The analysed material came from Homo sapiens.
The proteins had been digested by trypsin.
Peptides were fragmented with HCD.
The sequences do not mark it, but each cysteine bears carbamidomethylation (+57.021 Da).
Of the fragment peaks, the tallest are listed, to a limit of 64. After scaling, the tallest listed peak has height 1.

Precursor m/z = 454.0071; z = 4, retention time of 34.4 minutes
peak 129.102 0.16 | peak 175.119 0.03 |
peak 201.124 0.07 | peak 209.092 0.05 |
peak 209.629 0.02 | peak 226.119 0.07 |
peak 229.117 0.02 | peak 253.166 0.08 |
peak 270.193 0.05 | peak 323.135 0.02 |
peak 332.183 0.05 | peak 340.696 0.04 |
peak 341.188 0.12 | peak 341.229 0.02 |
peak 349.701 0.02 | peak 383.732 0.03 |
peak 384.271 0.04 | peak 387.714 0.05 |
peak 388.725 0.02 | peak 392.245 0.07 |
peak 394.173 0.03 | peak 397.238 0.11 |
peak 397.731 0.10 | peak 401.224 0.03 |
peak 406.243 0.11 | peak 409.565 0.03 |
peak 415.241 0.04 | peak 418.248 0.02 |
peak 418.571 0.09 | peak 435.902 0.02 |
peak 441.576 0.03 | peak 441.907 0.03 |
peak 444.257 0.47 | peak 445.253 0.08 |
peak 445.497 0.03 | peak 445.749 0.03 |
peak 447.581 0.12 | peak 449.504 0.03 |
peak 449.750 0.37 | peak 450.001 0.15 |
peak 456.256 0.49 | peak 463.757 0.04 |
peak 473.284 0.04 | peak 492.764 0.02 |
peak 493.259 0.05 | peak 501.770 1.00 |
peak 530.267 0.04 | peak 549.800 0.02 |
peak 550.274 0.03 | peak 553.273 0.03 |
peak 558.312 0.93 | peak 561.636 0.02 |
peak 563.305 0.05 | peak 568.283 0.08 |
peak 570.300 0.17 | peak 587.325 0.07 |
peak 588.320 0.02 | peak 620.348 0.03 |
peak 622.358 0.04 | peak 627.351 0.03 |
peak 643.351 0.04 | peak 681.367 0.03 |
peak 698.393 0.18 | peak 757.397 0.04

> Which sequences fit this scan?
IRADNKLDINLERSR (prob. 0.99)

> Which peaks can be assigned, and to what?
y8++ (501.770) | y9++ (558.312) | b4 (456.256) | y7++ (444.257) | parent-NH3++++ (449.750) | b6 (698.393) | b5 (570.300) | parent-NH3++++ M+1 (450.001) | b6-NH3++ (341.188) | b7++ (406.243) | b7-H2O++ (397.238) | b7-NH3++ (397.731) | b2-NH3 (253.166) | int. LD-CO (201.124) | y6++ (387.714) | b2 (270.193) | y8-NH3++ (493.259) | y6-NH3 (757.397) | b8++ (463.757) | y10+++ (415.241) | b6-H2O++ (340.696) | y10++ (622.358) | y4-NH3 (530.267) | y5-NH3 (643.351) | b5-NH3 (553.273) | b6-NH3 (681.367) | y1 (175.119) | y3-NH3 (401.224) | parent-H2O++++ (449.504) | y3++ (209.629) | int. LD (229.117) | y8-H2O++ (492.764) | y3 (418.248) | b3 (341.229) | b6++ (349.701) | y9-NH3++ (549.800)

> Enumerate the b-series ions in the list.
b2, b3, b4, b5, b6, b7 and b8.

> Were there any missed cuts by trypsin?
3 found, after R2, K6 and R13.

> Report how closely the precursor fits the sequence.
Error +1.5 ppm vs. calculated m/z 454.0064.